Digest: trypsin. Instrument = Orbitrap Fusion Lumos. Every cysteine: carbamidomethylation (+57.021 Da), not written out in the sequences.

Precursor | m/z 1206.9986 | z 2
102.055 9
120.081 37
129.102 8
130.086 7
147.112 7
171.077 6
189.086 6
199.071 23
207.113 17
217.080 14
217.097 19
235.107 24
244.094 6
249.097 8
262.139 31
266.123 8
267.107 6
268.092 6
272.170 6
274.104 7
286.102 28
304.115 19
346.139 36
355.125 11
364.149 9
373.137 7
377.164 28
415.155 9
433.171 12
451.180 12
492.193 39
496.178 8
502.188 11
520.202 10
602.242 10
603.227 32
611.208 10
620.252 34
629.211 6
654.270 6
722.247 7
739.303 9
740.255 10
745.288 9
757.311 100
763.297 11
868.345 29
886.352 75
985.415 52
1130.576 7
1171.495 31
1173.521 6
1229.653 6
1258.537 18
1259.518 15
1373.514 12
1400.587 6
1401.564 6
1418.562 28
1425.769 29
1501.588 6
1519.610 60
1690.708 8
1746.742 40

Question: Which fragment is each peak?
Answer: 757.311 y6; 886.352 y7; 1519.610 y12; 985.415 y8; 1746.742 y15; 492.193 y4; 120.081 imm(F); 346.139 b3-H2O; 620.252 y5; 603.227 y5-NH3; 1171.495 y9; 262.139 y2; 868.345 y7-H2O; 1418.562 y11; 286.102 int SES-H2O; 377.164 y3; 235.107 b2; 199.071 int SE-H2O; 217.097 b2-H2O; 304.115 int SES; 1258.537 y10; 207.113 a2; 217.080 int SE; 451.180 b4; 433.171 b4-H2O; 602.242 y5-H2O; 520.202 b5-H2O; 739.303 y6-H2O; 102.055 imm(E); 364.149 b3; 249.097 int EH-H2O; 129.102 y1-H2O; 266.123 int HQ; 496.178 int HQDD; 147.112 y1; 274.104 int SEG; 130.086 y1-NH3; 267.107 int EH; 189.086 int SE-CO; 244.094 int QD; 1501.588 y12-H2O

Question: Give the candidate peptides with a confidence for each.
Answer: {"FSESSEGGITCSWVEHQDDDK": "firm, 99%"}

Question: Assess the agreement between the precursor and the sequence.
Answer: The calculated m/z equals 1206.9979; accordingly, the error equals +0.6 ppm.

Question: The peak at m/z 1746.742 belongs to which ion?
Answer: That's y15 at m/z 1746.742, in other words the last 15 residues (GGITCSWVEHQDDDK), charge 1+.